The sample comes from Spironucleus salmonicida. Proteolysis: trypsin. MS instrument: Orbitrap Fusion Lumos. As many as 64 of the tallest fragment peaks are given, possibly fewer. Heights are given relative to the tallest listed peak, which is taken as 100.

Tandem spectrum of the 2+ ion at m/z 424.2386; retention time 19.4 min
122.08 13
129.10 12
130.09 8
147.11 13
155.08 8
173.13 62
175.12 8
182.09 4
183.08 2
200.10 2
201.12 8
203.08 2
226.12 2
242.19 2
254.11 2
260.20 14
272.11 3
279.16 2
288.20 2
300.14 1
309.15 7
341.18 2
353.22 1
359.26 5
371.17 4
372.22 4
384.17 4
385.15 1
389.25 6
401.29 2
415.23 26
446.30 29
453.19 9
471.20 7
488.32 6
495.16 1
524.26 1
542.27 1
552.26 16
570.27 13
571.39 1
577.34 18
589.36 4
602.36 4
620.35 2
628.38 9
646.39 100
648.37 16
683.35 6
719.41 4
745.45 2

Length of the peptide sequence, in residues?
8 residues.

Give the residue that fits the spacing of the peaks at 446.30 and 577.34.
Gap 131.04: methionine (M), residue mass 131.04.

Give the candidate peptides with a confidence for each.
1) QAAMSVIK [very high, 99%]

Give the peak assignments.
y4 = 446.30, precursor-H2O++ = 415.23, y5 = 577.34, y6 = 648.37, y2 = 260.20, y1 = 147.11, b6-H2O = 570.27, y1-H2O = 129.10, y1-NH3 = 130.09, b5-H2O = 471.20, b7-H2O = 683.35, y3 = 359.26, b4-H2O = 384.17, b2-H2O = 182.09, y7 = 719.41, b2-NH3 = 183.08, b3-NH3 = 254.11, y2-H2O = 242.19, b2 = 200.10, b4-NH3 = 385.15
Another precursor seems to contribute: TVGTVTLR, 2+, precursor 423.76. Ions: y1 = 175.12, b2 = 201.12, y2 = 288.20, y3 = 389.25, y4 = 488.32, y5 = 589.36, y6 = 646.39, y7 = 745.45